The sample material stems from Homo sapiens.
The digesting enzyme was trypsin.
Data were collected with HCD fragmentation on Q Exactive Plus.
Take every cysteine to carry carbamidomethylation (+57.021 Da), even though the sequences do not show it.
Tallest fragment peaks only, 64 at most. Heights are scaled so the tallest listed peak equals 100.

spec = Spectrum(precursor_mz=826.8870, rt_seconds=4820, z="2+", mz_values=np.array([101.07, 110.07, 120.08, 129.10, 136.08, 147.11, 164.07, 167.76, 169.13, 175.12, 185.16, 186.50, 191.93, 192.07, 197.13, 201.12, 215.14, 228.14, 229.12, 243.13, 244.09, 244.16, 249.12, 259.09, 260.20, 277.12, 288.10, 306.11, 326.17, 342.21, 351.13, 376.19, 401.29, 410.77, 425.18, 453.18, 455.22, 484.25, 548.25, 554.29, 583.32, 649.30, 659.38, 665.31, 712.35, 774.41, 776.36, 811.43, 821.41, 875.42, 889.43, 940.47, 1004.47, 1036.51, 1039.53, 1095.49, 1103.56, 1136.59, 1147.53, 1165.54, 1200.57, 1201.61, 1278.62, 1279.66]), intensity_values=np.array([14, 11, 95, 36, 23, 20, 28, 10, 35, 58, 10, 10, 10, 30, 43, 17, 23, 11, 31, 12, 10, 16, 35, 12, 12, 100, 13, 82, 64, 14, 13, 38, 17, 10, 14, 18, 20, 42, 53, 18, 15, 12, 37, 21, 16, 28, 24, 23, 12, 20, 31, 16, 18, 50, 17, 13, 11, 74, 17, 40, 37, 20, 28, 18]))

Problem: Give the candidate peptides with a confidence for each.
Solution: [Formyl]-YNFPVEVEVPM[Oxidation]ER [85%]

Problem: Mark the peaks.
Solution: y1+ = 175.12; y4+ = 548.25; y6+ = 776.36; y7+ = 875.42; y8+ = 1004.47; y9+ = 1103.56; y10+ = 1200.57; b1+ = 192.07; b2+ = 306.11; b3+ = 453.18; b5+ = 649.30; y4-CH4SO+ = 484.25; y7-CH4SO+ = 811.43; y8-CH4SO+ = 940.47; y10-CH4SO+ = 1136.59; b2-H2O+ = 288.10; a1+ = 164.07; a3+ = 425.18; int(PVE) = 326.17; F immonium = 120.08; Y immonium = 136.08

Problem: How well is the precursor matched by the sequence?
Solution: theoretical_mz=826.8849; error=+2.6 ppm.

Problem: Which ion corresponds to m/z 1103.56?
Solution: The signal at m/z 1103.56 is annotated y9+: the last 9 residues (VEVEVPMER), charge 1+.

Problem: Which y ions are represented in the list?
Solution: y1, y4, y6, y7, y8, y9 and y10.